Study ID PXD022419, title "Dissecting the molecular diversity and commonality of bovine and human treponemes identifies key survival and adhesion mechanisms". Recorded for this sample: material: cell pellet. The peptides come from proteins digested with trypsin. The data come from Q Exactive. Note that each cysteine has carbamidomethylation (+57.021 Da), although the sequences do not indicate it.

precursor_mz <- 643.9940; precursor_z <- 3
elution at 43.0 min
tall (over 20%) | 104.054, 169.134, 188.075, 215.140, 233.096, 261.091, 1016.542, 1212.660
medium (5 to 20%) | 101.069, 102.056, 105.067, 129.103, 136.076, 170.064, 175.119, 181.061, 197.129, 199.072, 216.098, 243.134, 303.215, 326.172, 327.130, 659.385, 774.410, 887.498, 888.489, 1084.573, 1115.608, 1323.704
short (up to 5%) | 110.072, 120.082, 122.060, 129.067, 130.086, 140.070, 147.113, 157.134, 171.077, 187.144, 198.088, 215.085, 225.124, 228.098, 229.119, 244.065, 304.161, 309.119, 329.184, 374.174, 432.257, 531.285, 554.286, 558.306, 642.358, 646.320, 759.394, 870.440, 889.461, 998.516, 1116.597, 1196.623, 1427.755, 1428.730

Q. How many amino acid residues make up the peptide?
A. 16 residues long.

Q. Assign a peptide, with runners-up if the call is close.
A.
1) MEIESQPVELDQVERK, very high, 99%

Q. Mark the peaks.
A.
mz,ion
102.06,Imm-E
104.05,Imm-M
129.10,y1-H2O+
130.09,y1-NH3+
147.11,y1+
169.13,internal PV-CO
197.13,internal PV
198.09,internal SQ-H2O
215.14,internal EI-CO
216.10,internal SQ
225.12,internal EI-H2O
229.12,internal VE
233.10,a2+
243.13,internal EI
261.09,b2+
303.22,y2+
326.17,internal PVE
374.17,b3+
432.26,y3+
554.29,internal PVELD
558.31,y9++
642.36,y5-NH3+
659.39,y5+
774.41,y6+
887.50,y7+
1016.54,y8+
1115.61,y9+
1212.66,y10+
1323.70,y11-NH3+
1427.76,y12+

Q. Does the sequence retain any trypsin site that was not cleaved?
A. Count: 1. Location: after R15.

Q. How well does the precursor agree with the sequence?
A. Using the theoretical m/z of 643.9911, one obtains an error of +4.6 ppm.

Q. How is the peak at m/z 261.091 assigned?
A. The peak at m/z 261.091 is b2+: the first 2 residues (ME), charge 1+.

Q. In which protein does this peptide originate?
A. Chaperone protein ClpB (clpB, A0AA87TF51, Treponema medium), residues 403 to 418; number of other genes with the same peptide: 1.